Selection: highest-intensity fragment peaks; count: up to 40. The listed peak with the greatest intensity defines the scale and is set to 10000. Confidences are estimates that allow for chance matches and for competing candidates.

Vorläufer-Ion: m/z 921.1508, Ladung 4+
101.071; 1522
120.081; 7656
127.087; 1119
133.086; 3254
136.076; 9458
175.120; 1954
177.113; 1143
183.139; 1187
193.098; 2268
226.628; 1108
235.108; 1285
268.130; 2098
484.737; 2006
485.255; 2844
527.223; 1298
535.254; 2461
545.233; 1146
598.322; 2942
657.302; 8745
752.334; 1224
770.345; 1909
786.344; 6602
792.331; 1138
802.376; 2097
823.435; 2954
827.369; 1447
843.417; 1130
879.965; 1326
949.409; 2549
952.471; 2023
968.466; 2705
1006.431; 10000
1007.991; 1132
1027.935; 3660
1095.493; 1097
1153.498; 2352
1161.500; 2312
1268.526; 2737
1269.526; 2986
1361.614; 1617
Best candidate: GSQGSQGPAGP(ox)P(ox)GPPGPPGP(ox)P(ox)GPSGGGYDFGYEGDFYR [very low, 5%]; or GSQGSQGPAGPP(ox)GP(ox)PGPPGP(ox)P(ox)GPSGGGYDFGYEGDFYR [very low, 5%]; or GSQGSQGPAGP(ox)P(ox)GPPGPP(ox)GP(ox)PGPSGGGYDFGYEGDFYR [very low, 5%]; or GSQGSQGPAGPP(ox)GP(ox)PGPP(ox)GP(ox)PGPSGGGYDFGYEGDFYR [very low, 5%]
The site of the modification is ambiguous.
Peak assignments (best match):
- y8, 1006.43
- imm. Y, 136.08
- y5, 657.30
- imm. F, 120.08
- y6, 786.34
- y10+i, 1269.53
- y3, 485.26
- y10, 1268.53
- y7, 949.41
- internal P(ox)P(ox)GPPG, 535.25
- y9, 1153.50
- internal P(ox)GP, 268.13
- y1, 175.12
- b9, 770.35
- b16, 1361.61
- imm. Q, 101.07
- b10, 827.37
- b6-18, 527.22
- b9-18, 752.33
- b6, 545.23

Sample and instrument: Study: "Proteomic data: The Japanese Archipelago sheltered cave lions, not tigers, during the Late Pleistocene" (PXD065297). Sample conditions: organism: Panthera leo; material: bone; setting: modern museum specimen; extract: ammonium bicarbonate extraction, trypsin digestion. Enzyme: trypsin. Acquired on Orbitrap Exploris 480 with HCD.